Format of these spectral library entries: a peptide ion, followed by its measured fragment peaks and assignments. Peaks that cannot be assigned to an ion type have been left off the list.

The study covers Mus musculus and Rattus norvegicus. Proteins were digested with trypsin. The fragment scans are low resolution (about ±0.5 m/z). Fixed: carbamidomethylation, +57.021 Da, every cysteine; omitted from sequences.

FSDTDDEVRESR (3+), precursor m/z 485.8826
207.04; 6.9 a2
235.06; 6.2 b2
262.16; 2.1 y2
323.70; 6.4 y5(2+)
388.31; 3.2 y6(2+)
445.77; 6.5 y7(2+)
503.21; 6.5 y8(2+)
553.79; 15.8 y9(2+)
602.39; 7.0 y10-H2O(2+)
611.32; 100.0 y10(2+)
645.83; 9.2 y11-H2O(2+)
654.86; 55.0 y11(2+)
Conf.: secure, 99%

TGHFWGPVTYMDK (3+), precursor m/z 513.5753
329.28; 12.4 y5(2+)
334.53; 11.8 b6-H2O(2+)
383.16; 19.4 b7-H2O(2+)
392.17; 40.8 b7(2+)
393.14; 12.9 y3
418.30; 16.3 y7-H2O(2+)
427.46; 100.0 y7(2+)
432.81; 8.7 b8-H2O(2+)
441.79; 29.1 b8(2+)
455.93; 8.7 y8(2+)
556.20; 32.9 y4
629.25; 11.4 b5
657.26; 92.3 y5
658.32; 7.5 y5 M+1
686.27; 32.9 b6
756.44; 18.9 y6
853.43; 5.8 y7
882.52; 8.0 b8
Conf.: secure, 99%